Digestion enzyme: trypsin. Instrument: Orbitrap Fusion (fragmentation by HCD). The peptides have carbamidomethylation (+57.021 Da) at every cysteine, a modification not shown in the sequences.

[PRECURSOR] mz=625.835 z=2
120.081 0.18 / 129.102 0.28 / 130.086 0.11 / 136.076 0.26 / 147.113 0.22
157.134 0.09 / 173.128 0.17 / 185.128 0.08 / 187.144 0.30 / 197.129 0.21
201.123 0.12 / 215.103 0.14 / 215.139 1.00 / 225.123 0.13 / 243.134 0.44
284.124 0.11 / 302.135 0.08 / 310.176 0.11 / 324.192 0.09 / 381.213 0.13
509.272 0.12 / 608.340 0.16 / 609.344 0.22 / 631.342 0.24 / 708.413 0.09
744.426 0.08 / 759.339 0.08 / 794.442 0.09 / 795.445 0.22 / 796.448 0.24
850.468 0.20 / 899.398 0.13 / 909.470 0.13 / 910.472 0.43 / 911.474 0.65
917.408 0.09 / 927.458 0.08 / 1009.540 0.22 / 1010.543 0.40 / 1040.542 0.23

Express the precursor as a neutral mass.
In daltons, 1249.655, from (m/z − 1.00728) × 2.

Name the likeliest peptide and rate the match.
ELVDSVVQAYK (99%)

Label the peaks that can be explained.
| m/z | ion |
|---|---|
| 215.139 | a(2) |
| 243.134 | b(2) |
| 129.102 | y(1)-18 |
| 136.076 | Y immonium |
| 147.113 | y(1) |
| 608.340 | y(5) |
| 225.123 | b(2)-18 |
| 909.470 | y(8) |
| 381.213 | y(3) |
| 509.272 | y(4) |
| 310.176 | y(2) |
| 284.124 | int VDS-18 |
| 130.086 | y(1)-17 |
| 794.442 | y(7) |
| 324.192 | b(3)-18 |
| 302.135 | int VDS |

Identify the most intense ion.
The ion a(2) accounts for m/z 215.139: the first 2 residues (EL), charge 1+, minus CO.

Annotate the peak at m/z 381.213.
m/z 381.213 is identified as y(3), representing the last 3 residues (AYK), charge 1+.